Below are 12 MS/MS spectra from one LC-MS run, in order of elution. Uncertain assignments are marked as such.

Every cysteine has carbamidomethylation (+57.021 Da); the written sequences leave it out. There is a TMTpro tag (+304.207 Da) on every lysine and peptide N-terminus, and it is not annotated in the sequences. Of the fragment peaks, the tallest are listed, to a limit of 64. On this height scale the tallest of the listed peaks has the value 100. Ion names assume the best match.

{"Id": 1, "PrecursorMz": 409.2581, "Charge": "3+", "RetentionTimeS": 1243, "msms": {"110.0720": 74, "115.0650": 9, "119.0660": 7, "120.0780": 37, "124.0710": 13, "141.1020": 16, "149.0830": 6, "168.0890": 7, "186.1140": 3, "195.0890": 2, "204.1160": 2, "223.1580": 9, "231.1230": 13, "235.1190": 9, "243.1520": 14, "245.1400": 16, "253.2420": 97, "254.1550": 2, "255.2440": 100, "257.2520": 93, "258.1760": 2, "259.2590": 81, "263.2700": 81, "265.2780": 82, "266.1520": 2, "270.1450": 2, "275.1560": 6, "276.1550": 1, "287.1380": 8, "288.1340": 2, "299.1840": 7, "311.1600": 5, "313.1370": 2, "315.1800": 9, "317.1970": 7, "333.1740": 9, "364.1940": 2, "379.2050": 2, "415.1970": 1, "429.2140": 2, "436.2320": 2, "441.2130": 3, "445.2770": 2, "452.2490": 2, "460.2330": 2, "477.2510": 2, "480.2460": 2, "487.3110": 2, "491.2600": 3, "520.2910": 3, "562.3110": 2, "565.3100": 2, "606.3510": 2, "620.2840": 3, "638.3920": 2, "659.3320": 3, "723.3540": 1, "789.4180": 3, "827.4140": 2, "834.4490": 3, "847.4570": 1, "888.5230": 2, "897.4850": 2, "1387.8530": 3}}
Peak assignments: -
Top hit: not identified

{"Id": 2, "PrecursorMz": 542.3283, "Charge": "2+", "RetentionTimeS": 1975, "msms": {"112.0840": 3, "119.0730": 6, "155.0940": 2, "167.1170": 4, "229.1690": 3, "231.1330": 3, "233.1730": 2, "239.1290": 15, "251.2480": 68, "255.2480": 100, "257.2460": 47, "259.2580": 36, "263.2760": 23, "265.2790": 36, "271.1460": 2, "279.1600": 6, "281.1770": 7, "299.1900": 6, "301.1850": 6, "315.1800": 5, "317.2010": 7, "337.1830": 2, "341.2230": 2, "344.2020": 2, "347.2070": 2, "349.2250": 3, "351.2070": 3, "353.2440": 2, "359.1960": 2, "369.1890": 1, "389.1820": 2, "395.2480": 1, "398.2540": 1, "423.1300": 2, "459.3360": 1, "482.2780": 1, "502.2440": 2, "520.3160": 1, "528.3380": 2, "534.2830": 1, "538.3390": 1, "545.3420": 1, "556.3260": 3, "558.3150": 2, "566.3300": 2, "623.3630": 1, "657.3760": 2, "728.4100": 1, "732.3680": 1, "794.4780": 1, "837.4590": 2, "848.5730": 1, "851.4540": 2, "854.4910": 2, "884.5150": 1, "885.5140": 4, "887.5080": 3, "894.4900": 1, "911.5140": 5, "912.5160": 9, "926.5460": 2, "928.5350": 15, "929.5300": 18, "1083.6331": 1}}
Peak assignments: -
Top hit: no reliable match

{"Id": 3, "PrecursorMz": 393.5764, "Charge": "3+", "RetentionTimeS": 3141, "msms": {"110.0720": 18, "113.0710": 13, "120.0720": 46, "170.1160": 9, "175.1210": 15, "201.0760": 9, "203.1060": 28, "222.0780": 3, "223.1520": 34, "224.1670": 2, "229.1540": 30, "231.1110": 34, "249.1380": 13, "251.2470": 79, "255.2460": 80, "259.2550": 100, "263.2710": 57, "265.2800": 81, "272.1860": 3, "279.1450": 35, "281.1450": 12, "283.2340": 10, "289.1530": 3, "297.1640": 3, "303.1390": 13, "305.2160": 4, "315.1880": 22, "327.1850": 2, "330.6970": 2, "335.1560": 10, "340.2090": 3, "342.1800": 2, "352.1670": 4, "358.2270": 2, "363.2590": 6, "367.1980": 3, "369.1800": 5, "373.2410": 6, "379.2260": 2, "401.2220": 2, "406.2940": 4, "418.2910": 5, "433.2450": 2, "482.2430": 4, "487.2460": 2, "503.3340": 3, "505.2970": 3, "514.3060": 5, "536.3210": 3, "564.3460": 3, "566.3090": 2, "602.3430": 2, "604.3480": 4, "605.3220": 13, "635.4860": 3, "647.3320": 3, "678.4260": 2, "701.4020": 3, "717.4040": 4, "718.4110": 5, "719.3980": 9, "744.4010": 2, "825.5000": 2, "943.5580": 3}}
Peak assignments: y(1) +R at 175.1210, y(5) at 605.3220, y(6) +L at 718.4110, imm(H) at 110.0720, intact tag at 305.2160
Top hit: RLVGHHR
Certainty: very weak
Alternatives: none found

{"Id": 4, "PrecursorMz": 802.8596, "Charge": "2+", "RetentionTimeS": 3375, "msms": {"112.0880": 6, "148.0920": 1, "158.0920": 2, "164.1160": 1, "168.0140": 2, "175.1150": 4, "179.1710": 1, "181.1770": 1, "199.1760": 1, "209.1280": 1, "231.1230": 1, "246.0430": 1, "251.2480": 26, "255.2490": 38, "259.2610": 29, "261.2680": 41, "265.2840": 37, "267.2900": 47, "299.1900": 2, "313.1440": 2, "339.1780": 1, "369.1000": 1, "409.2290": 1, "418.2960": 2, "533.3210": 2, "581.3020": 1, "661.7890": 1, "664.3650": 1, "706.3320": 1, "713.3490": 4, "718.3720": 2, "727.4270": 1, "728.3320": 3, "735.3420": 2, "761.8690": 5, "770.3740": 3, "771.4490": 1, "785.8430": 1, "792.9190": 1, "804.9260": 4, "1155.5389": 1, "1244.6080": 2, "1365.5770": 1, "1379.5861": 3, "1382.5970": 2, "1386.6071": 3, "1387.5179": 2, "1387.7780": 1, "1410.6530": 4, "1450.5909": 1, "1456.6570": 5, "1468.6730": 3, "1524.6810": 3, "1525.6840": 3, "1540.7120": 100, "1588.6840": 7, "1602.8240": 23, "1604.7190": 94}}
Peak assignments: b(1) +I at 418.2960, b(2) +D at 533.3210, b(3) +M at 664.3650, y(1)-NH3 at 158.0920, precursor at 1604.7190, imm(R-NH3) at 112.0880
Top hit: IDMSSNNGCM(ox)R
Certainty: weak
Alternatives: IDM(ox)SSNNGCMR - very weak
These differ only in where the modification sits.

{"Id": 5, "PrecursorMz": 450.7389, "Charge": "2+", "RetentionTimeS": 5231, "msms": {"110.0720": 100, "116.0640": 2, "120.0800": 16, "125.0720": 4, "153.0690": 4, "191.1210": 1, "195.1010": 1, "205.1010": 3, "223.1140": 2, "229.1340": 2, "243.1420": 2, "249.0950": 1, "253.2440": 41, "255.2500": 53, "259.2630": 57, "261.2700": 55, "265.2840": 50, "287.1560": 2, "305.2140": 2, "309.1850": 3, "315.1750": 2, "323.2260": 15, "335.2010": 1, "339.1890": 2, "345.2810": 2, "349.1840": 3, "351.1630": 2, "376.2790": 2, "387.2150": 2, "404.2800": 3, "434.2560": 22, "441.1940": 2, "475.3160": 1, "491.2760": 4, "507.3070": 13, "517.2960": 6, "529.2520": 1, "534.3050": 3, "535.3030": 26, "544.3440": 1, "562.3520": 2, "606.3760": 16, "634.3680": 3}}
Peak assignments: -
Top hit: not identified

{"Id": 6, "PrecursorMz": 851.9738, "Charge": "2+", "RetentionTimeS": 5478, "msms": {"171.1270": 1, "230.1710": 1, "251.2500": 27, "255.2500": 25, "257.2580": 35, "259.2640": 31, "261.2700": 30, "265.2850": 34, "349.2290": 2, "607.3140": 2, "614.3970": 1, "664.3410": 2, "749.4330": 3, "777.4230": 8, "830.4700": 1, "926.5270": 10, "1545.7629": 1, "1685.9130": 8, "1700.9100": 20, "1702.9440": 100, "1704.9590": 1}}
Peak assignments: -
Top hit: unknown

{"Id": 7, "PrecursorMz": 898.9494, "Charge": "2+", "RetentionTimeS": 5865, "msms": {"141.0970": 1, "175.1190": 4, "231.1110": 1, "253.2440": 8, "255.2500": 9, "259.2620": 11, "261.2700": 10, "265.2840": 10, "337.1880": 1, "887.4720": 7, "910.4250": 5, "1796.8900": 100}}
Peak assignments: y(1) +R at 175.1190, y(9) at 887.4720, b(6) at 910.4250, precursor at 1796.8900
Top hit: QSMSGDPAAMASALR
Certainty: weak
Alternatives: none found

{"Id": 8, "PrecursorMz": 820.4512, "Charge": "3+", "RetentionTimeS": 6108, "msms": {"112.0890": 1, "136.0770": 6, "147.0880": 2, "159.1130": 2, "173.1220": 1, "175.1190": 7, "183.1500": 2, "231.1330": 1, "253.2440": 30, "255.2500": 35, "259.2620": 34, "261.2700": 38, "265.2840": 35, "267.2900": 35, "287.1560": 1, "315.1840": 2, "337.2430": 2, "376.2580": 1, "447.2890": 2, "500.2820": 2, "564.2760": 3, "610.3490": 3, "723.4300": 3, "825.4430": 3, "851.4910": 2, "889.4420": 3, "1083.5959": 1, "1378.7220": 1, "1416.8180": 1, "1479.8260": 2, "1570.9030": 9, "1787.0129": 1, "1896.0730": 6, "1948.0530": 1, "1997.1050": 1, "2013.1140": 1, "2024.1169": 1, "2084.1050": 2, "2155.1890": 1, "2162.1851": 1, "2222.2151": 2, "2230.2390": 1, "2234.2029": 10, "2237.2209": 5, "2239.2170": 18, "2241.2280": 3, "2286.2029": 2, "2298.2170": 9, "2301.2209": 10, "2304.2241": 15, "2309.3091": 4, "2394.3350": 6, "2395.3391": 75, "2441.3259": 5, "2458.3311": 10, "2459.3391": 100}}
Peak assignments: y(1) +R at 175.1190, y(4) +EM(ox)L at 564.2760, y(7) +PLD at 889.4420, y(10) +TGK at 1479.8260, y(15) at 2084.1050, b(1) +A at 376.2580, b(2) +A at 447.2890, b(3) +Y at 610.3490, b(4) +L at 723.4300, b(5) +Q at 851.4910, b(9) at 1570.9030, b(12) +PLD at 1896.0730, y(4)-CH4SO at 500.2820, y(7)-CH4SO at 825.4430, precursor at 2459.3391, imm(Y) at 136.0770
Top hit: AAYLQETGKPLDEM(ox)LR
Certainty: strong
Alternatives: none found
Molecular formula: C96[13C]14H181N23[15N]4O33S; Mass error: -2.8 ppm

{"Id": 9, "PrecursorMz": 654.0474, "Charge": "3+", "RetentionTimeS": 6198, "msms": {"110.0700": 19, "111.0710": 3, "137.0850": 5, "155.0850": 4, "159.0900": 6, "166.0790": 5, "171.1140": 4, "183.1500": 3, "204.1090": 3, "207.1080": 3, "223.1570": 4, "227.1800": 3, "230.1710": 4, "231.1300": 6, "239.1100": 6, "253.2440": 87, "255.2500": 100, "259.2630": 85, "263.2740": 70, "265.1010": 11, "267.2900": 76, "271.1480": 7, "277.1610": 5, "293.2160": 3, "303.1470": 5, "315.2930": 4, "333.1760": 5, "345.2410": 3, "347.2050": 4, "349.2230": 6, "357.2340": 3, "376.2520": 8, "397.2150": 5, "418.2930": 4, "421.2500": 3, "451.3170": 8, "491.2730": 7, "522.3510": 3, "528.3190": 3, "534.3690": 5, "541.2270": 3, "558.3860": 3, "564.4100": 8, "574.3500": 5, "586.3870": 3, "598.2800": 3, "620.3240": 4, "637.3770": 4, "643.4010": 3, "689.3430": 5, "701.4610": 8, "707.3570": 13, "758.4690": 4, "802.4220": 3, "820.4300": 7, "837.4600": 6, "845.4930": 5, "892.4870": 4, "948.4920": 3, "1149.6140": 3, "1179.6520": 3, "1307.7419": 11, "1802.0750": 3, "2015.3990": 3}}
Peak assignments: y(1) +K at 451.3170, y(2) +L at 564.4100, y(3) +H at 701.4610, b(2) +DA at 491.2730, b(3) +E at 620.3240, b(4) +S at 707.3570, b(5) +L at 820.4300, b(6) +Q at 948.4920, b(4)-H2O at 689.3430, b(5)-H2O at 802.4220, imm(H) at 110.0700
Top hit: DAESLQPLTHLK
Certainty: strong
Alternatives: none found
Molecular formula: C75[13C]14H148N18[15N]4O26; Mass error: -4.2 ppm

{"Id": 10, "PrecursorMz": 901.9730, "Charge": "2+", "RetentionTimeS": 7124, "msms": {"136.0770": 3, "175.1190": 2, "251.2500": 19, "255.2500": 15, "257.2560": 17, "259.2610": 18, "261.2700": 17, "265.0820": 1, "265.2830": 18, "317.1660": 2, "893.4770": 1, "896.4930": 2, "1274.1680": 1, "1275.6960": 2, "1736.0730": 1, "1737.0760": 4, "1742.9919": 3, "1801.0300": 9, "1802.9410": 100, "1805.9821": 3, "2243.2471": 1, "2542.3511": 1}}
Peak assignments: y(1) +R at 175.1190, b(5) at 896.4930, y(6)-NH3++ at 317.1660, precursor-NH3++ at 893.4770, precursor at 1802.9410, imm(Y) at 136.0770
Top hit: DVTYICPFTGAVR
Certainty: weak
Alternatives: none found

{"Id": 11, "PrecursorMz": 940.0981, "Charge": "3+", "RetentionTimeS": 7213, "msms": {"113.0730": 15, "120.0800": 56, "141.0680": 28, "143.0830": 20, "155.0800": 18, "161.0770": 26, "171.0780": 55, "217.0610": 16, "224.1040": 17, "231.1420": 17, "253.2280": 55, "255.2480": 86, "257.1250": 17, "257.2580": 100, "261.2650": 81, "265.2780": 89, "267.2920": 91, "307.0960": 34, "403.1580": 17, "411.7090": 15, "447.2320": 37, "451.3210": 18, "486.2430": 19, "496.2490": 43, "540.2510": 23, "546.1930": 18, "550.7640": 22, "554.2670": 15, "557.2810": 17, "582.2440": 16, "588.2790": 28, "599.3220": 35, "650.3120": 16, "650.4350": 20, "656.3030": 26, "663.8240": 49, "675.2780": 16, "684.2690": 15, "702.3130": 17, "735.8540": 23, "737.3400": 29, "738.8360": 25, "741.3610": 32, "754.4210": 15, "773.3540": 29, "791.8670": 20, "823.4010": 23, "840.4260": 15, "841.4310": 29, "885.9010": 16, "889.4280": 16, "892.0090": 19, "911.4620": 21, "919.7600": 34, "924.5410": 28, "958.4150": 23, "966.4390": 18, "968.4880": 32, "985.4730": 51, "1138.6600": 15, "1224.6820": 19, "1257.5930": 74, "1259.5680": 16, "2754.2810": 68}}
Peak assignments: y(4) at 496.2490, y(7) +TGS at 741.3610, y(9) +PF at 985.4730, y(10)++ +D at 550.7640, b(2) +YM at 599.3220, b(5) +PGS at 840.4260, b(6) +A at 911.4620, b(7) +G at 968.4880, b(10) +MGT at 1257.5930, imm(F) at 120.0800
Top hit: YMPGSAGMGTSM(ox)AGVDPFTGSSAYR
Certainty: moderate
Alternatives: YMPGSAGM(ox)GTSMAGVDPFTGSSAYR - very weak
These differ only in where the modification sits.

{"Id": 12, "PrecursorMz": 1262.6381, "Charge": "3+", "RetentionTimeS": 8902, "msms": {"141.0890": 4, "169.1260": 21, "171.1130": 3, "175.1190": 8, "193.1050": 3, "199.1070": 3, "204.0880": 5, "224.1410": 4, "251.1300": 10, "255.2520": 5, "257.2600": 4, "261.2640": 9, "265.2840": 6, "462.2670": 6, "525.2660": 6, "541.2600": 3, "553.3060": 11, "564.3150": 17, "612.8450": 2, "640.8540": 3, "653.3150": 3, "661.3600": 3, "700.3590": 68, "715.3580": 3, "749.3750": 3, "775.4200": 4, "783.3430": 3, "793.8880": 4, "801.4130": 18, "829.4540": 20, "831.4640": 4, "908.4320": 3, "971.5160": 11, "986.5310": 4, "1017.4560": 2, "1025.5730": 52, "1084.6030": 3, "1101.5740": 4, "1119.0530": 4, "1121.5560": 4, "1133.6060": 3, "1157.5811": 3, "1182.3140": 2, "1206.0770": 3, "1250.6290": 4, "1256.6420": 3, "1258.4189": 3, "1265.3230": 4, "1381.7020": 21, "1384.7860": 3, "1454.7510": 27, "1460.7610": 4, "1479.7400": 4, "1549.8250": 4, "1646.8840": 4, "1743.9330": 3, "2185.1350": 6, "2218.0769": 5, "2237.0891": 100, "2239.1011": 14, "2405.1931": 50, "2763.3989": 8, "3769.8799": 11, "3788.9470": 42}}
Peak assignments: y(1) +R at 175.1190, y(6) at 700.3590, y(7) +T at 801.4130, y(9) +GL at 971.5160, y(10) +L at 1084.6030, y(14) at 1454.7510, y(22) at 2237.0891, y(22)++ at 1119.0530, y(24) +PA at 2405.1931, b(3) +GAM at 564.3150, b(4) +P at 661.3600, b(6) +PA at 829.4540, b(8) +PV at 1025.5730, b(14) at 1549.8250, b(15) +P at 1646.8840, b(16) +P at 1743.9330, y(12)-H2O++ at 612.8450, b(13)-H2O at 1460.7610, precursor-H2O+++ at 1256.6420, LG internal at 171.1130, PT internal at 199.1070, PPAPV internal at 462.2670, PTGTPA internal at 525.2660, PDGTLG internal at 541.2600
Top hit: GAMPPAPVPTGTPAPPGPATMMPDGTLGLTPPTTER
Certainty: strong
Alternatives: none found
Molecular formula: C160[13C]7H270N40[15N]2O51S3; Mass error: -6.3 ppm

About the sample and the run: Source organism: Cricetulus griseus. Sample conditions: run type: fraction series; strain: CHO-K1 GS; material: cells; extract: tryptic peptides, high pH reversed-phase fraction; fraction: fraction 3. The sample was digested using trypsin. The experiment used timsTOF Pro as its mass spectrometer.